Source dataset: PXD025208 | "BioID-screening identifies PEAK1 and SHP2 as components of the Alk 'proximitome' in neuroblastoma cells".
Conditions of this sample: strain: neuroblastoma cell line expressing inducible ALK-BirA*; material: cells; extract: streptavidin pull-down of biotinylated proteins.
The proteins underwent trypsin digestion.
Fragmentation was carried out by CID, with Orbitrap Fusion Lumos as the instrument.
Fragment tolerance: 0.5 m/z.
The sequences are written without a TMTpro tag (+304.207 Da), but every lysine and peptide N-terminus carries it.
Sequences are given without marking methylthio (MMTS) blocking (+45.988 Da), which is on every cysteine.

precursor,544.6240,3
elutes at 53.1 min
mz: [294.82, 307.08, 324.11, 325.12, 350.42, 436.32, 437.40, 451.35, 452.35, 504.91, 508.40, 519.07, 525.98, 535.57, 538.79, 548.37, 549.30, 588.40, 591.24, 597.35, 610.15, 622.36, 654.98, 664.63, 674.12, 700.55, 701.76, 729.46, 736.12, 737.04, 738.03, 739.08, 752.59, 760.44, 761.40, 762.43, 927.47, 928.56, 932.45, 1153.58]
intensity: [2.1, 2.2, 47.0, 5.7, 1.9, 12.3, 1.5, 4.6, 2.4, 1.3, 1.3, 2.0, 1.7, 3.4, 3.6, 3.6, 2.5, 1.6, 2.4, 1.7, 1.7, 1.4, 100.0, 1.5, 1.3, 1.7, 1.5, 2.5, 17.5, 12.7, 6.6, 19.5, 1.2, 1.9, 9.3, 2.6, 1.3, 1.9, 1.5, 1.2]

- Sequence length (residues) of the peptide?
  8 residues.

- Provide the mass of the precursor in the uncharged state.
  1630.850 Da, from (m/z − 1.00728) × 3.

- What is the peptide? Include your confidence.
  MLPDKDCR
Probability: 99%

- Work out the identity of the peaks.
  324.11  y2 +CR
761.40  b4
654.98  b6++ +KD
729.46  b7++ +C
307.08  y2-NH3
436.32  b1 or y4++
538.79  p-H2O+++
762.43  b4 isotope

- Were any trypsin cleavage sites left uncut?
  1 altogether: after K5.

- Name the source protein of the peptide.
  Cofilin-1 (CFL1, P23528), residues 74 to 81.